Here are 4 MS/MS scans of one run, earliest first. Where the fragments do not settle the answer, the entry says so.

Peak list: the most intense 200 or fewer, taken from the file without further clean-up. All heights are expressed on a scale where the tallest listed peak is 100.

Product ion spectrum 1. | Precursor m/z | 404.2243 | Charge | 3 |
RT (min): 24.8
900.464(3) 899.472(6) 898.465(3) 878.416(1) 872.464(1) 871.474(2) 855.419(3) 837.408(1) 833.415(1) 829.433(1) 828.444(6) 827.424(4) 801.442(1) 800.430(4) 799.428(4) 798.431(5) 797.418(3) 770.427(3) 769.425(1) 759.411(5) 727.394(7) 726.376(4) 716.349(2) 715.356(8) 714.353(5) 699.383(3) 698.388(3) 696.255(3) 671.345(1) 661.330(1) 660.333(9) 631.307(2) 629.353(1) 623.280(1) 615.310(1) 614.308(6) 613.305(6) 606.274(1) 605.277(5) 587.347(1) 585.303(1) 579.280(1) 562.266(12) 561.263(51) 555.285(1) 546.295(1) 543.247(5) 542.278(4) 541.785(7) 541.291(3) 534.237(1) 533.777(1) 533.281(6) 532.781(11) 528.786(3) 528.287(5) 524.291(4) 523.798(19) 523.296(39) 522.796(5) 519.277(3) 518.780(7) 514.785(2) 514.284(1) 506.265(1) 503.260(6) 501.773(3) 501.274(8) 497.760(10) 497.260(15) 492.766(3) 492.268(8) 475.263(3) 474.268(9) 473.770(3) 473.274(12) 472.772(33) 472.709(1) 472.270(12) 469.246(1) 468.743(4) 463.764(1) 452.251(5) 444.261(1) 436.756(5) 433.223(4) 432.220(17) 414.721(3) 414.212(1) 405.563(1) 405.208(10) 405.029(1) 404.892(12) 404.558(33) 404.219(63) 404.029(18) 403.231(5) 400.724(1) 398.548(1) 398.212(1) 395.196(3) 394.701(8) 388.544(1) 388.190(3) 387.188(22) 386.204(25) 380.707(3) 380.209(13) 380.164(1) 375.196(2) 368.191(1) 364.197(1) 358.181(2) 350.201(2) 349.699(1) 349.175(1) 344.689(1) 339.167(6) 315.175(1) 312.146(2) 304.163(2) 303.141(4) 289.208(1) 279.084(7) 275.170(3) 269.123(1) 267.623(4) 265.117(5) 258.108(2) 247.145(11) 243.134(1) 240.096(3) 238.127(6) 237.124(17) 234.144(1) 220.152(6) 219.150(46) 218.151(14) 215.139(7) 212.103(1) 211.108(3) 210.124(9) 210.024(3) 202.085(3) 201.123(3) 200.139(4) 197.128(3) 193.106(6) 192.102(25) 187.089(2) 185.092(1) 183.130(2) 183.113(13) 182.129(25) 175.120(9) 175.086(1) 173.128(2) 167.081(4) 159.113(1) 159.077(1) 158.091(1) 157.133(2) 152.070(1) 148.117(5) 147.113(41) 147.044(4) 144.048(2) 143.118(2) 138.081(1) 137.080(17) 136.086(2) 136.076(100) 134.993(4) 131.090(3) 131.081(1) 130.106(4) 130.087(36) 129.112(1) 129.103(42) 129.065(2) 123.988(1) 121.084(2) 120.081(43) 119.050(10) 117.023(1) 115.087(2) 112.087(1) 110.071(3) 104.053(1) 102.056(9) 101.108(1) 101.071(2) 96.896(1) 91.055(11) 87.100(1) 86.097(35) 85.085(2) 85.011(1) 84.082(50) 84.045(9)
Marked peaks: y1 +K at 147.113 | y2 +A at 218.151 | y3 +G at 275.170 | y6(2+) +QRE at 344.689 | y7 +A at 759.411 | y7(2+) at 380.209 | y8(2+) +I at 436.756 | y9(2+) +E[-18.0106] at 492.268 | b3 +QVE[-18.0106] at 339.167 | b4 +I at 452.251 | b9(2+) at 497.260 | b10(2+) +A at 532.781 | y1-H2O at 129.103 | y1-NH3 at 130.087 | y2-NH3 at 201.123 | y4-H2O at 386.204 | y4-NH3 at 387.188 | y6-NH3 at 671.345 | b2-H2O at 210.124 | b2-NH3 at 211.108 | b5-NH3 at 506.265 | a1 at 101.071 | a2 at 200.139 | EGA-H2O internal at 240.096 | EGA internal at 258.108 | QRE internal at 414.212 | immonium E-H2O at 84.045 | immonium K-NH3 at 84.082 | immonium L/I at 86.097 | immonium K at 101.108 | immonium E at 102.056 | immonium R-NH3 at 112.087 | immonium R at 129.112 | immonium K-NH3 13C at 85.085 | immonium L/I 13C at 87.100 | y1-H2O 13C at 130.106 | y1-NH3 13C at 131.090 | y1 13C at 148.117 | y7(2+) 13C at 380.707 | y4-NH3 13C at 388.190 | y9(2+) 13C at 492.766 | b9(2+) 13C at 497.760 | b10(2+) 13C at 533.281
Shortlist:
* QVE[-18.0106]IAQREGAK, probability 0.90

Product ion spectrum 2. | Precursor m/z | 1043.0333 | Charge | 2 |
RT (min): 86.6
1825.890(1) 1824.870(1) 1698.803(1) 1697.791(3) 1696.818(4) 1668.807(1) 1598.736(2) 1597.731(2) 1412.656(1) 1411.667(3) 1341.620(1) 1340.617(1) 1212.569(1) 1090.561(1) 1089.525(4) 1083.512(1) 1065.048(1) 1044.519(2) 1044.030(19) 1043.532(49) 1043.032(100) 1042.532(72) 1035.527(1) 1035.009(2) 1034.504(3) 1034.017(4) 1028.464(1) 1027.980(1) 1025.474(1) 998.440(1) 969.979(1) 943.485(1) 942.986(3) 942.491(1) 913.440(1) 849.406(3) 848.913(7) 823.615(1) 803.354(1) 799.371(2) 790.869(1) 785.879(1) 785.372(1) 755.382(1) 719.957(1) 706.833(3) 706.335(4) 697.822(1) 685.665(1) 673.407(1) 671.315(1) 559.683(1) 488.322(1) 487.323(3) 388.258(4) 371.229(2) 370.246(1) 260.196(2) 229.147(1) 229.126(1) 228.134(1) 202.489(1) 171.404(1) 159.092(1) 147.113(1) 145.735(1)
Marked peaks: y1 +K at 147.113 | y2 +L at 260.196 | y3 +Q at 388.258 | y4 +V at 487.323 | y5 +W at 673.407 | y16(2+) at 942.491 | b7 at 755.382 | b10 +AQE at 1083.512 | b11 +E at 1212.569 | b12 +Q at 1340.617 | b13 +A at 1411.667 | b13(2+) at 706.335 | b14 +W at 1597.731 | b14(2+) at 799.371 | b15 +V at 1696.818 | b15(2+) at 848.913 | b16 +Q at 1824.870 | y3-H2O at 370.246 | y3-NH3 at 371.229 | b13-NH3(2+) at 697.822 | b14-NH3(2+) at 790.869 | a15 at 1668.807 | parent-NH3(2+) at 1034.017 | parent(2+) at 1042.532 | VQ internal at 228.134 | immonium W at 159.092 | y4 13C at 488.322 | b13(2+) 13C at 706.833 | y16(2+) 13C at 942.986 | y16(2+) 13C2 at 943.485 | parent(2+) 13C at 1043.032 | parent(2+) 13C2 at 1043.532 | parent(2+) 13C3 at 1044.030 | b12 13C at 1341.620 | b14 13C at 1598.736
Shortlist:
* AEAQAQRAQEEQAWVQLK at M+1, probability 0.99

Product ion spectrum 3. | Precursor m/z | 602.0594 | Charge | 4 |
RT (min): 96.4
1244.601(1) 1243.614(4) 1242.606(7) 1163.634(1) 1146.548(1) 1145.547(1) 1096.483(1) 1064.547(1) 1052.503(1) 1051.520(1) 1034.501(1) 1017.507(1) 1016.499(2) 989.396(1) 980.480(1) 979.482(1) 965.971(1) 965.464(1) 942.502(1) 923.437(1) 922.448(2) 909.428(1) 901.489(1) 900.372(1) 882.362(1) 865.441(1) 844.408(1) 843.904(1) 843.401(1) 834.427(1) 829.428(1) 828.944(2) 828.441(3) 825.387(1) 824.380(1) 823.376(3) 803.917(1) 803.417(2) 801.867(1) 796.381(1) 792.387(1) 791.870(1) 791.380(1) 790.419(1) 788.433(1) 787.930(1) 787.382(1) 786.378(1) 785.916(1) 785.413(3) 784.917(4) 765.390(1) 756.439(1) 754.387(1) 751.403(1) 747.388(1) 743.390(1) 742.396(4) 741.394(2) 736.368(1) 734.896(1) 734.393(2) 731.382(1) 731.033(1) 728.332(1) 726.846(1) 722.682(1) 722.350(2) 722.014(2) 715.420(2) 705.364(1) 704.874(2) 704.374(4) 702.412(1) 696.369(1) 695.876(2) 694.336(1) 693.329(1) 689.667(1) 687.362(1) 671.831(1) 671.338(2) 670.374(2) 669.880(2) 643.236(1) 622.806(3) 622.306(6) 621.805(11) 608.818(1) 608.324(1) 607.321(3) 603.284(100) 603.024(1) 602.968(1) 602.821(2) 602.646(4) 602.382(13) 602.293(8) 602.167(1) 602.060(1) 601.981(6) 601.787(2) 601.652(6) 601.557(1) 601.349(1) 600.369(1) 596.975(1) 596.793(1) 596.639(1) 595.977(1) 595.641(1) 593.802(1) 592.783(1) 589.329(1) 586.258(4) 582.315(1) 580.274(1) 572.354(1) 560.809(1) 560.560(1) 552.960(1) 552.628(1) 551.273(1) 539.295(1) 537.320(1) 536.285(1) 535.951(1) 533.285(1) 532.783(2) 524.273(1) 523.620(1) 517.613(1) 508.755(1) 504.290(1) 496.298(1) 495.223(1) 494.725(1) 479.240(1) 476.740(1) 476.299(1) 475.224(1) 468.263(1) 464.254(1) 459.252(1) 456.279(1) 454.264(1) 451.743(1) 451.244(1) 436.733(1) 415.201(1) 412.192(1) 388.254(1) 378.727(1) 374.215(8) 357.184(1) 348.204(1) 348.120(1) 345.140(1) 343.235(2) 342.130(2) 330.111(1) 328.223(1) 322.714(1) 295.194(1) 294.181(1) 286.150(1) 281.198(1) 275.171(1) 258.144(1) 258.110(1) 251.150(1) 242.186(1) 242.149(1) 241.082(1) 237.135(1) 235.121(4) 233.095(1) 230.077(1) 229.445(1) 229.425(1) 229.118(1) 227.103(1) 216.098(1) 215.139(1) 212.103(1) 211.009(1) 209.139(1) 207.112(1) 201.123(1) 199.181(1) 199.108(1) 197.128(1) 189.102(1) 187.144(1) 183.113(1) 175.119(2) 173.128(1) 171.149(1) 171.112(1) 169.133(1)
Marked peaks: y3 +PVK at 343.235 | y5 +KQ[+0.9840] at 600.369 | y7 +WD at 901.489 | y7(2+) at 451.244 | y8 +D at 1016.499 | y8(2+) at 508.755 | y9 +E at 1145.547 | y10 +P at 1242.606 | y10(2+) at 621.805 | y11(2+) +V at 671.338 | y14(2+) +SQE at 843.401 | y16(2+) +LM at 965.464 | y17(3+) +H at 689.667 | y18(3+) +P at 722.014 | b2 +IK at 242.186 | b4 +PH at 476.299 | b5(2+) +L at 295.194 | b5(3+) at 197.128 | b8(2+) +MSQ at 468.263 | b9 +E at 1064.547 | b9(2+) at 532.783 | b10 +V at 1163.634 | b10(2+) at 582.315 | y4-H2O at 454.264 | y12-H2O(2+) at 726.846 | y13-NH3(2+) at 791.380 | b5-NH3 at 572.354 | b6-H2O at 702.412 | b7-NH3 at 790.419 | b8-H2O(2+) at 459.252 | b9-NH3(2+) at 524.273 | parent(4+) at 602.060 | PED internal at 342.130 | SQE internal at 345.140 | PHL internal at 348.204 | PHLM internal at 479.240 | PEDWD internal at 643.236 | PHLMSQ internal at 694.336 | y7(2+) 13C at 451.743 | b9(2+) 13C at 533.285 | y10(2+) 13C at 622.306 | y10(2+) 13C2 at 622.806 | y18(3+) 13C at 722.350 | y18(3+) 13C2 at 722.682 | y14(2+) 13C at 843.904 | y14(2+) 13C2 at 844.408 | y16(2+) 13C at 965.971 | y8 13C at 1017.507 | y9 13C at 1146.548 | y10 13C at 1243.614
Shortlist:
* IKPHLMSQEVPEDWDKQ[+0.9840]PVK, probability 0.99

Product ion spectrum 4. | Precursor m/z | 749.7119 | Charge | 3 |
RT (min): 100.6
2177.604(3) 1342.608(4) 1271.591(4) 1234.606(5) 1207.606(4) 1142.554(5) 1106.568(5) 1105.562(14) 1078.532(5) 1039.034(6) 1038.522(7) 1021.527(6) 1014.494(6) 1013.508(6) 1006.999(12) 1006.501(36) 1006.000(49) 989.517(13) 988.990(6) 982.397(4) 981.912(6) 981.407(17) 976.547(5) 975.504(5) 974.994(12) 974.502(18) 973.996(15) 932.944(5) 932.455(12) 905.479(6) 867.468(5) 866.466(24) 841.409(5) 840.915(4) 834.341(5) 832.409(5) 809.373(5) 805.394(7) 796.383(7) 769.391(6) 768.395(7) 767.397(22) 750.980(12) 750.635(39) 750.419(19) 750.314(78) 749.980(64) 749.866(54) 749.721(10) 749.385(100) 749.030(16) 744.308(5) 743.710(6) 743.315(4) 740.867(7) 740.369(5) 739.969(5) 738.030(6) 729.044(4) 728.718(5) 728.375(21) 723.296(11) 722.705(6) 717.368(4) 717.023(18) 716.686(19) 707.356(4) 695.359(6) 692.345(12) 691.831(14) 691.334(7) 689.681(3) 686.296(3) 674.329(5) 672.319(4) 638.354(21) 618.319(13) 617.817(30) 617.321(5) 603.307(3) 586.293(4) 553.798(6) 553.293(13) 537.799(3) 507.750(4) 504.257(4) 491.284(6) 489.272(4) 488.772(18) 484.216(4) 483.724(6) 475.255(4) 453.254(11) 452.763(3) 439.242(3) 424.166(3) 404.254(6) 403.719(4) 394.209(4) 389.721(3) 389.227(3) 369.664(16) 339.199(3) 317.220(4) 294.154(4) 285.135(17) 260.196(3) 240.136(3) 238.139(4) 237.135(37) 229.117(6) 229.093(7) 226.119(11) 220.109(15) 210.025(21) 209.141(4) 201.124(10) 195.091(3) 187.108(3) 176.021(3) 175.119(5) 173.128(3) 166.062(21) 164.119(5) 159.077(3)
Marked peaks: y2 +LK at 260.196 | y3 +G at 317.220 | y4 +S at 404.254 | y5 +S at 491.284 | y6 +F at 638.354 | y7 +E at 767.397 | y8 +V at 866.466 | y9 +M[+15.9949] at 1013.508 | y10 +E at 1142.554 | y11 +E at 1271.591 | y12 +A at 1342.608 | y18(2+) at 1006.000 | y19(3+) +H at 716.686 | b2 +VH at 237.135 | b3 +G at 294.154 | b7(2+) at 389.227 | b8(2+) +Q at 453.254 | b9 +A at 976.547 | b9(2+) at 488.772 | b10(2+) +E at 553.293 | b11 +E at 1234.606 | b11(2+) at 617.817 | b12(2+) +M[+15.9949] at 691.334 | b13(2+) +V at 740.867 | b14(2+) +E at 805.394 | y18-CH4SO(2+) at 973.996 | b14-H2O(2+) at 796.383 | a2 at 209.141 | parent-CH4SO(3+) at 728.375 | parent-H2O(3+) at 743.710 | b2 13C at 238.139 | b9(2+) 13C at 489.272 | b10(2+) 13C at 553.798 | b11(2+) 13C at 618.319 | y19(3+) 13C at 717.023 | y7 13C at 768.395 | y8 13C at 867.468 | y18-CH4SO(2+) 13C at 974.502 | y18(2+) 13C at 1006.501 | y18(2+) 13C2 at 1006.999
Shortlist:
* VHGLRN[+0.9840]VQAEEM[+15.9949]VEFSSGLK, probability 0.55
* VHGLRNVQ[+0.9840]AEEM[+15.9949]VEFSSGLK, probability 0.35
Too few site-determining ions to place the modification firmly.

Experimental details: The biological material was derived from Mus musculus. Sample details: material: primary hepatocytes; genotype: liver-specific Cluh knockout. The protease here was trypsin. Which instrument and fragmentation? Q Exactive and HCD.